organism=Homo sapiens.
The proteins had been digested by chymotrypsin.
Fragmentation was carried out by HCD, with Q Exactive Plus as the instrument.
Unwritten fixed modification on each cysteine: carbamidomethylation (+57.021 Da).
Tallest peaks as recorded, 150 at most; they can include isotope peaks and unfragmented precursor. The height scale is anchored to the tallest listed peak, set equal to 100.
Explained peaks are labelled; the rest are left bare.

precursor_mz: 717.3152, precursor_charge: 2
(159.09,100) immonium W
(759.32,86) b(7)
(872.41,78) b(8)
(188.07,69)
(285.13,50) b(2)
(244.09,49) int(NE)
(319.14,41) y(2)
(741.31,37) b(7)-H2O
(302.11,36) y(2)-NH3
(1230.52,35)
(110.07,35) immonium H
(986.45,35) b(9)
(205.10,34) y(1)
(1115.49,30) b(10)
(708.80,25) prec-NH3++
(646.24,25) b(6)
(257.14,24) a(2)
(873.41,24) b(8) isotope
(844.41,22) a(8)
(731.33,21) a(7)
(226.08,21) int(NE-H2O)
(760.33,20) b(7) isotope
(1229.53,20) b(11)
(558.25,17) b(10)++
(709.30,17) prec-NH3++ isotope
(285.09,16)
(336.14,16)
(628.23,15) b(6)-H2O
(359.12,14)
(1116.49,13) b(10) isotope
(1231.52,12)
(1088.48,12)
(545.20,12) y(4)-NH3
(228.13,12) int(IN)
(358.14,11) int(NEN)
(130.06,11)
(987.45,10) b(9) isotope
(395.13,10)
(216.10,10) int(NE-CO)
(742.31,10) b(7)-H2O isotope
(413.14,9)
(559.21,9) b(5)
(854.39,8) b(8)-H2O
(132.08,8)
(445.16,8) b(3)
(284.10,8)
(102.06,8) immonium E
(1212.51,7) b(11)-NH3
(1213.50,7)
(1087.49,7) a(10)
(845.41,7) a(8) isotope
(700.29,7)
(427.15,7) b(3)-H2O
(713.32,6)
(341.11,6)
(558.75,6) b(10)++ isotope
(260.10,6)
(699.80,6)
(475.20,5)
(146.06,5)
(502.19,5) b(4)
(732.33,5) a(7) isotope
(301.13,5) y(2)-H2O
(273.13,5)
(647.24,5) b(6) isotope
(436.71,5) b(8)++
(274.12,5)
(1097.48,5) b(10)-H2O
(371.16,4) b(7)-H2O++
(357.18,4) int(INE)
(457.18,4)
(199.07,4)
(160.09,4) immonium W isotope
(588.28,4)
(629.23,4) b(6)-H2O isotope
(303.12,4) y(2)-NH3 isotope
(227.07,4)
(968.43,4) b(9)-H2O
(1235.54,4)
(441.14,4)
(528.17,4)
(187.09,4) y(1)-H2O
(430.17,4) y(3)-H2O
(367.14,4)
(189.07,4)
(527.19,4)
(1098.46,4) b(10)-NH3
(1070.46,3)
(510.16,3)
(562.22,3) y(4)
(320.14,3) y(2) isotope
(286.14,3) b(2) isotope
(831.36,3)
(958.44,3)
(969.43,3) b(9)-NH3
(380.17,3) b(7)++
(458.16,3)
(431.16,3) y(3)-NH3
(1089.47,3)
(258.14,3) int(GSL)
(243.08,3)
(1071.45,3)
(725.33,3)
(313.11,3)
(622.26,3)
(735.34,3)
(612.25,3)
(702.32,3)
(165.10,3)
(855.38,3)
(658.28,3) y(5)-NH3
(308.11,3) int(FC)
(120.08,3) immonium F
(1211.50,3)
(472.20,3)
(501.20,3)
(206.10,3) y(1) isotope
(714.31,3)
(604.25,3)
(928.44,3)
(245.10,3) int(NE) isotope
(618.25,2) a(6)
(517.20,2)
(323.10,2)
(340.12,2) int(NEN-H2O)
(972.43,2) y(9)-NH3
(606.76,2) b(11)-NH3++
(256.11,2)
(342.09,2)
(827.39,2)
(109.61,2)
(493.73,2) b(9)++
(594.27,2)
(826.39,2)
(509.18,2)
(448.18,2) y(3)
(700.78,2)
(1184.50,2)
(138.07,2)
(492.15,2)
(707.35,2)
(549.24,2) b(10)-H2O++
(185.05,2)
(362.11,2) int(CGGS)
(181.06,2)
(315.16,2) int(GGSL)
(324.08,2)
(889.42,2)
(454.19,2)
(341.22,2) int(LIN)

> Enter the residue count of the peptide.
It has 12 residues.

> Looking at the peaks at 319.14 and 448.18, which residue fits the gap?
Subtraction gives 129.04, which matches the residue mass of glutamate (E) (129.04).

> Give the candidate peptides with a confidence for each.
HFCGGSLINENW (confidence 0.99)

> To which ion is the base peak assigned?
m/z 159.09: immonium W, the immonium ion of tryptophan.

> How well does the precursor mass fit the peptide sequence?
Since the calculated m/z is 717.3170, the error works out to -2.5 ppm.

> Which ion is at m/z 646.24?
The m/z 646.24 peak is b(6), meaning the first 6 residues (HFCGGS), charge 1+.